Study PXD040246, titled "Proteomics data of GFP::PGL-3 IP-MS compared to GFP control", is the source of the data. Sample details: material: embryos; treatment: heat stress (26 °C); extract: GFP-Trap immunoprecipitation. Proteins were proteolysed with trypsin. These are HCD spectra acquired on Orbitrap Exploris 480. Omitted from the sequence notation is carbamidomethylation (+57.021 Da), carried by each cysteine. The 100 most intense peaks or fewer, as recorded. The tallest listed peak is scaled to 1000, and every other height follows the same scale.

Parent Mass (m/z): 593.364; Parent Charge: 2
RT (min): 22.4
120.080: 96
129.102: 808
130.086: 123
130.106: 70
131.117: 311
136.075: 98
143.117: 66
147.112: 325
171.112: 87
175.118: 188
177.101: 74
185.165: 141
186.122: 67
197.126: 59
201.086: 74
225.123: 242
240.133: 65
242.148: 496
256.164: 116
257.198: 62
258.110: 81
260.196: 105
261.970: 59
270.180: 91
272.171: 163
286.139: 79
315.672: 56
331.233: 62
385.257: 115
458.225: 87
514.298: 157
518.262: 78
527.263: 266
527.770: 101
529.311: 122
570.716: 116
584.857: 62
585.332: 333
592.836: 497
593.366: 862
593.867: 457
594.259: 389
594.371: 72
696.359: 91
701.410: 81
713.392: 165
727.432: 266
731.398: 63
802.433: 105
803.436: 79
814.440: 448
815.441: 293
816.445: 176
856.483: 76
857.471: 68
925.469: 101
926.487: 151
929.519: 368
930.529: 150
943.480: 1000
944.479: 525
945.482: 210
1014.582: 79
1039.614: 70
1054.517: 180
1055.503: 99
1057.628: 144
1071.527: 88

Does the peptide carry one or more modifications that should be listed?
Negative.

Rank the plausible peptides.
KKLDIQEALK
Confidence: 0.99
Alternative assignments: n/a

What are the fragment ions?
129.10: y1-H2O
130.09: y1-NH3
130.11: y1-H2O+i
147.11: y1
257.20: b2
260.20: y2
331.23: y3
529.31: y9^2
584.86: p-NH3^2
593.37: p^2
593.87: p^2+i
594.37: p^2+2i
701.41: y6
929.52: y8
930.53: y8+i
1039.61: b9
1057.63: y9